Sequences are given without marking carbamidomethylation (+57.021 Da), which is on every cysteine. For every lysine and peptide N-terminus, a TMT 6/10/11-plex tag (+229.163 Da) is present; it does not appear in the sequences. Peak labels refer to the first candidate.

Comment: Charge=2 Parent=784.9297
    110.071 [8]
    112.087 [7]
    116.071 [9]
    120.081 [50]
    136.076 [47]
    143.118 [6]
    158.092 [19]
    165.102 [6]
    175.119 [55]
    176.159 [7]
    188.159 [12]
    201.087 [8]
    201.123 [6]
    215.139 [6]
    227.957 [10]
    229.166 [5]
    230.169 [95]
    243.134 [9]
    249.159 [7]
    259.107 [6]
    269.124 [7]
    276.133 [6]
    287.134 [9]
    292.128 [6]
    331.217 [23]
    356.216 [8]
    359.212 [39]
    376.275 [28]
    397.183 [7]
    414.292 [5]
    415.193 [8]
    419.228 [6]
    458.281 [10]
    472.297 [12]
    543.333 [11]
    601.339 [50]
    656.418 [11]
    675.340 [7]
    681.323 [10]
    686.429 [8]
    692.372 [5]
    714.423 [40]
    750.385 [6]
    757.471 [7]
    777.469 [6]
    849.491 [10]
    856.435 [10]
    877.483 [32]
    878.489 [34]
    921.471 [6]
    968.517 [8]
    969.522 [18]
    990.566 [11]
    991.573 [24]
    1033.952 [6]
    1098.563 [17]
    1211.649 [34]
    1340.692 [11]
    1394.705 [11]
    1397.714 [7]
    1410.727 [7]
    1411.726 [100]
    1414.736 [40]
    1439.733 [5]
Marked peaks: 112.087 -> imm. R-NH3, 120.081 -> imm. F, 136.076 -> imm. Y, 158.092 -> y1-NH3, 175.119 -> y1, 230.169 -> whole tag, 287.134 -> y2-NH3, 331.217 -> a1, 356.216 -> internal-IEL, 359.212 -> b1, 415.193 -> y3-NH3, 472.297 -> b2, 601.339 -> b3, 675.340 -> y5-NH3, 686.429 -> a4, 692.372 -> y5, 714.423 -> b4, 849.491 -> a5, 877.483 -> b5, 878.489 -> b5 13C, 968.517 -> y7, 990.566 -> b6
ID: EIELYLFQER - firm
Modifications: only the fixed ones | Error: -0.0 ppm | Explained intensity: 52% | Cleavages seen: 7 of 9 | Measured neutral mass: 1567.845 Da

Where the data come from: Taxonomy: Drosophila melanogaster. Recorded for this sample: material: embryos; time: 18-24 h after egg laying; extract: anti-HA immunoprecipitation; mixed conditions: BRWD3-HA IP and Oregon-R control IP, 3 replicates each. Proteins were cut into peptides with trypsin. Fragmentation: HCD; instrument: Orbitrap Fusion.